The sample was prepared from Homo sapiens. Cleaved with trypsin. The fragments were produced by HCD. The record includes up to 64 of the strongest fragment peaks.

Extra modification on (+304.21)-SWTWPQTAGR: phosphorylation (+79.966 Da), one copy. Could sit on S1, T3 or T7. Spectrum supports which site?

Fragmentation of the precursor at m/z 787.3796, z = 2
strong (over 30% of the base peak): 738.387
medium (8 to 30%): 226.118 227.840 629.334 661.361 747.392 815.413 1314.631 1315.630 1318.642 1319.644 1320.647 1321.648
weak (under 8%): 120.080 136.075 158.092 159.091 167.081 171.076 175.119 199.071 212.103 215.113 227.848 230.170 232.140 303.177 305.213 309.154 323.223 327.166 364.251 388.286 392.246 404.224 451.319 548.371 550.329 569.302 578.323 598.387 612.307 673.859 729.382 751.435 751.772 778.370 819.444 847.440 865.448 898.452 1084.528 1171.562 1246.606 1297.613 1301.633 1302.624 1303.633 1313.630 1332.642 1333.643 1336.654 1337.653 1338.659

Evidence: b(1) at 392.246 and b(2) at 578.323. Fits T3. Does not fit S1. It is T3, and not T7, that fits y(4) at 404.224, y(6) at 629.334 and y(7) at 815.413. Assigned site T3: (+304.21)-SWT(+79.97)WPQTAGR.

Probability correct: 99%
Ion assignments: 158.09 = y(1)-NH3; 159.09 = imm. W; 175.12 = y(1); 215.11 = y(2)-NH3; 226.12 = PQ internal; 232.14 = y(2); 303.18 = y(3); 305.21 = whole tag; 309.15 = PQT-H2O internal; 327.17 = PQT internal; 364.25 = a(1); 392.25 = b(1); 404.22 = y(4); 550.33 = a(2); 578.32 = b(2); 612.31 = y(6)-NH3; 629.33 = y(6); 661.36 = b(3)-H3PO4; 738.39 = precursor-H3PO4^2; 778.37 = precursor-H2O^2; 815.41 = y(7); 847.44 = b(4)-H3PO4; 898.45 = y(8)-H3PO4; 1084.53 = y(9)-H3PO4